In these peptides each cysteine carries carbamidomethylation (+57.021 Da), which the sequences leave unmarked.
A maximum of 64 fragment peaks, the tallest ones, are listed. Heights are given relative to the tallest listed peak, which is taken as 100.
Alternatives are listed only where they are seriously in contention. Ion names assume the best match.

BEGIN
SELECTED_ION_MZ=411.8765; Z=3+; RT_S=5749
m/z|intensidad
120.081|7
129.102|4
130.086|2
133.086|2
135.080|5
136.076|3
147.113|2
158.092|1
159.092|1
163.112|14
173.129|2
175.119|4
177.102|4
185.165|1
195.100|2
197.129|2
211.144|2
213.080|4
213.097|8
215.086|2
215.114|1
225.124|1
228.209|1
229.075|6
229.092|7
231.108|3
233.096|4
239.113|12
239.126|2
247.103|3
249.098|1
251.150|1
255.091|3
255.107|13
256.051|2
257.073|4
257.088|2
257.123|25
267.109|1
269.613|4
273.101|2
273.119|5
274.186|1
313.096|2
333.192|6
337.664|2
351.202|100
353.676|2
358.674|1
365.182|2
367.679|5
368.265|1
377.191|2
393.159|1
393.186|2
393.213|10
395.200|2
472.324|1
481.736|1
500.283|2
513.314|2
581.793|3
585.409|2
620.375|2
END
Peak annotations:
| m/z | ion |
|---|---|
| 158.092 | y1-NH3 |
| 175.119 | y1 |
| 274.186 | y2 |
| 481.736 | y8++ |
| 500.283 | y4 |
| 581.793 | y10++ |
Peptide call: ASLLDPVPEVR plus a calcium ion in place of two protons (+37.947 Da), site not determined (prob. 0.40) or something unlisted (prob. 0.60)
Neutral mass: 1232.608 Da

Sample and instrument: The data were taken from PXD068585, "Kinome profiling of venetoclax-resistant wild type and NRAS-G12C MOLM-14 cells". Sample source (organism): Homo sapiens. Experimental condition: strain: MOLM-14; material: cells; genotype: NRAS G12C; extract: multiplexed kinase inhibitor bead enrichment. Digestion of the proteins employed trypsin. The fragmentation method was HCD, and the measurements were made on Q Exactive HF.